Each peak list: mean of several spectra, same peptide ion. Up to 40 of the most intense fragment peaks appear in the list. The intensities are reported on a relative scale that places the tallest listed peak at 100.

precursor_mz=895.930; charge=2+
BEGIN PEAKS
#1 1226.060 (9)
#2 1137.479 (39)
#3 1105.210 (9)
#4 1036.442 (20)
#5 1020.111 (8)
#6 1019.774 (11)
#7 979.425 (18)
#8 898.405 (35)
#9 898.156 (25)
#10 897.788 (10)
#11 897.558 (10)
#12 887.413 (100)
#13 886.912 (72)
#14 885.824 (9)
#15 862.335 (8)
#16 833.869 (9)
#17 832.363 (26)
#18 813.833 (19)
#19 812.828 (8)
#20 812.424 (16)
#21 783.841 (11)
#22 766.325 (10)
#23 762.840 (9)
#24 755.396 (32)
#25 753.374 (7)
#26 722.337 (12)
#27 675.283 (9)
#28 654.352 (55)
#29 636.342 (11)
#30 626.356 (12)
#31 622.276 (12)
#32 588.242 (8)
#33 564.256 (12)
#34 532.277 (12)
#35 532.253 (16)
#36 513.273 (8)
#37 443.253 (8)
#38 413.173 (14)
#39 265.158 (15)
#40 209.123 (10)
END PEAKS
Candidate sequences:
1) KPWEITGPC[Carbamidomethyl]ASPEYR: 90%
Formula: C80H119N21O24S
Monoisotopic mass: 1789.8458 Da
Bonds covered: 5 of 14
Order not fixed by the main ion series: K1-I5, P8-C9, A10-S11, P12-R15
Matched peaks:
BEGIN PEAKS
#1 1226.060 (9) <none>
#2 1137.479 (39) <y10>
#3 1105.210 (9) <none>
#4 1036.442 (20) <y9>
#5 1020.111 (8) <none>
#6 1019.774 (11) <none>
#7 979.425 (18) <y8>
#8 898.405 (35) <none>
#9 898.156 (25) <none>
#10 897.788 (10) <none>
#11 897.558 (10) <none>
#12 887.413 (100) <p-NH3^2>
#13 886.912 (72) <p-H2O^2>
#14 885.824 (9) <none>
#15 862.335 (8) <none>
#16 833.869 (9) <none>
#17 832.363 (26) <none>
#18 813.833 (19) <none>
#19 812.828 (8) <none>
#20 812.424 (16) <b7>
#21 783.841 (11) <none>
#22 766.325 (10) <none>
#23 762.840 (9) <none>
#24 755.396 (32) <b6>
#25 753.374 (7) <none>
#26 722.337 (12) <y6>
#27 675.283 (9) <none>
#28 654.352 (55) <b5>
#29 636.342 (11) <b5-H2O>
#30 626.356 (12) <a5>
#31 622.276 (12) <none>
#32 588.242 (8) <none>
#33 564.256 (12) <y4>
#34 532.277 (12) <none>
#35 532.253 (16) <none>
#36 513.273 (8) <none>
#37 443.253 (8) <none>
#38 413.173 (14) <internal-PWE>
#39 265.158 (15) <none>
#40 209.123 (10) <b2-NH3>
END PEAKS

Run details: The biological source of the sample is Zea mays. The data were collected using CID fragmentation.